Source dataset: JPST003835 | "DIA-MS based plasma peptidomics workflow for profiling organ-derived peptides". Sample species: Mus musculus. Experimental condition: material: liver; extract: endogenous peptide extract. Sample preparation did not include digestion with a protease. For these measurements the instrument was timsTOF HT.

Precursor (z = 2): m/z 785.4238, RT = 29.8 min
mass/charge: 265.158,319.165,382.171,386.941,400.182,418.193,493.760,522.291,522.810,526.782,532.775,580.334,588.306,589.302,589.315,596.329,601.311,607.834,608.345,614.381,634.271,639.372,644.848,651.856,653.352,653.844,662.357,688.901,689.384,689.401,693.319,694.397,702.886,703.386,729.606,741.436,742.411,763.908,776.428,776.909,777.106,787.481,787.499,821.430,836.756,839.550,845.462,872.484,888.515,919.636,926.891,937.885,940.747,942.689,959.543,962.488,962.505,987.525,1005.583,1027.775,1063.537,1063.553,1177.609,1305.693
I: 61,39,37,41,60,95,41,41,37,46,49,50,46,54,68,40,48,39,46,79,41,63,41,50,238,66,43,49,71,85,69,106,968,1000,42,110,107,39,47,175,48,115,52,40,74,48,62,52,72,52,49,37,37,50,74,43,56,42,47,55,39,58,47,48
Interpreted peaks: 265.158 [y(2)], 608.345 [y(5)], 1005.583 [y(8)], 418.193 [b(5)], 693.319 [b(7)], 962.505 [b(9)], 1063.553 [b(10)], 1177.609 [b(11)], 589.302 [b(11)^2], 1305.693 [b(12)], 653.352 [b(12)^2], 702.886 [b(13)^2], 689.384 [y(12)-H2O^2], 400.182 [b(5)-H2O], 776.428 [precursor-H2O^2], 776.909 [precursor-NH3^2], 703.386 [b(13)^2 isotope]
Sequence: SSATAFQRITNKVF
Estimated probability: 99%
Formula: C70H112N20O21 | Monoisotopic mass: 1568.8311 Da | Mass error: +1.2 ppm | Share of listed intensity explained: 55% | Backbone bonds with an ion: 8 of 13 | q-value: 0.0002 | Protein: Microsomal glutathione S-transferase 1 (Mgst1, Q91VS7) | Residues: 31-44 | Species: Mus musculus | Observed mass: 1568.833 Da